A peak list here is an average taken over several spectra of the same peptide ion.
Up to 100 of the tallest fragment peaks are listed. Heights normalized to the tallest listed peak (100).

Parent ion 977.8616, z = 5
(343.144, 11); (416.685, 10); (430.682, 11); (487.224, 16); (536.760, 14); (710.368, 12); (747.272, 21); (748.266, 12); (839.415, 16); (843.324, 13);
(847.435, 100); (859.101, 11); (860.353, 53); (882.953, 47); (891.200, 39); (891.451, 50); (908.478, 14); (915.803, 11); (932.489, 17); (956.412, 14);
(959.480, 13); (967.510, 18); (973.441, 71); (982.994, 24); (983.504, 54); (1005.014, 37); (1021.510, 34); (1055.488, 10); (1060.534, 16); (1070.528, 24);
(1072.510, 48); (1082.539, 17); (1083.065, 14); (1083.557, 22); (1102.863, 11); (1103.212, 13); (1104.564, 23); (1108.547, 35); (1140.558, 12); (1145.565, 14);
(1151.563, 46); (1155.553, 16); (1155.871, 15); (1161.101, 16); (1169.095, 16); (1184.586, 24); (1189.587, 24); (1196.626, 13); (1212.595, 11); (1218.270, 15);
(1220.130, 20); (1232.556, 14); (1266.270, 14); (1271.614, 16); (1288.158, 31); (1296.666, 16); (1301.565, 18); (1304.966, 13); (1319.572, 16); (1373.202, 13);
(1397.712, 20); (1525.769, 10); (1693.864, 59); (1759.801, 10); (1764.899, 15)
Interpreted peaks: [(710.368, "y5"), (839.415, "y6"), (967.510, "y7"), (1082.539, "y8"), (1296.666, "y10"), (1397.712, "y11"), (1525.769, "y12"), (1693.864, "y14"), (847.435, "y14 2+"), (1764.899, "y15"), (882.953, "y15 2+"), (932.489, "y16 2+"), (1083.065, "y19 2+"), (1169.095, "y21 2+"), (1288.158, "y23 2+"), (859.101, "y23 3+"), (1373.202, "y25 2+"), (915.803, "y25 3+"), (959.480, "y26 3+"), (1021.510, "y28 3+"), (1070.528, "y29 3+"), (1189.587, "y32 3+"), (1304.966, "y35 3+"), (747.272, "b6"), (860.353, "b7"), (430.682, "b7 2+"), (973.441, "b8"), (487.224, "b8 2+"), (1072.510, "b9"), (536.760, "b9 2+"), (1232.556, "b10"), (1319.572, "b11"), (843.324, "b7-NH3"), (956.412, "b8-NH3"), (1055.488, "b9-NH3"), (1301.565, "b11-H2O"), (748.266, "b6 isotope"), (1083.557, "y19 2+ isotope")]
Candidates:
1) DKNDNC(+57.02)IIVC(+57.02)SIEN(+0.98)FDAMGIHTGDSITVAPAQTLTDKEYQIMR, 99%
PTMs: carbamidomethylation on C6, carbamidomethylation on C10 and deamidation on N14
Share of listed intensity explained: 61%
Bonds covered: 23 of 42
From protein: Carbamoyl phosphate synthase large chain (carB, P00968)
Residues: 223-265
Organism: Escherichia coli

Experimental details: Biological source: Escherichia coli. The method of fragmentation was HCD.